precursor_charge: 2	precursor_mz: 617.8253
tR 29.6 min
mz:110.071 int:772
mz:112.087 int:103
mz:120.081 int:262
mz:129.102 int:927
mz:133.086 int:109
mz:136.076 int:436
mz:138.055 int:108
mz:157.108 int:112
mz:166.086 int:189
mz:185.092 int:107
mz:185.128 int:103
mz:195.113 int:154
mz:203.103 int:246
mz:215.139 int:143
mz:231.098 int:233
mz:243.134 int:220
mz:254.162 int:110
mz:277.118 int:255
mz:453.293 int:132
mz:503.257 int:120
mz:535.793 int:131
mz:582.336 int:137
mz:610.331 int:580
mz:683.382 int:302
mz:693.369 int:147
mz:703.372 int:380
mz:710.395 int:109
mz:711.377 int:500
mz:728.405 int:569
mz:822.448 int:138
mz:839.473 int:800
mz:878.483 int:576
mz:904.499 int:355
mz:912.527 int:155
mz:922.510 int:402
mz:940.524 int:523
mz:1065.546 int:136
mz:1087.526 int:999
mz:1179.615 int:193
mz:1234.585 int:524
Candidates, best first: {"RPQVETKTEF": "99%"}
Modified residues: none
Molecular formula: C54H87N15O18
Calculated monoisotopic mass: 1233.6354 Da
Bonds covered: 6 of 9
Source protein: Raftlin-2 (RFTN2, Q52LD8)
Location: 25-34
Measured neutral mass: 1233.636 Da
Fragment assignments: b7 839.473; b5 610.331; b8 940.524; b6 711.377; b8-H2O 922.510; a6 683.382; imm(F) 120.081; y2-H2O 277.118; y1 166.086; a8 912.527; b6-H2O 693.369; b7-NH3 822.448; a5 582.336; b2 254.162; imm(R-NH3) 112.087

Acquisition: The specimen is from Homo sapiens. Proteogenomic study of the MHC class I immunopeptidome of primary non-small cell lung cancer tumors, using sample-specific RNA-seq databases to identify MHC I-associated peptides and classify them as mutated or unmutated tumor antigens. All runs are tumor samples from individual patients, some injected twice, with no treatment or control groups. The sample: material: lung tumor tissue; clinical group: non-small cell lung carcinoma; extract: MHC class I immunoprecipitation (W6/32), eluted peptides. The samples were not digested with a protease. The measurements were made on orbitrap.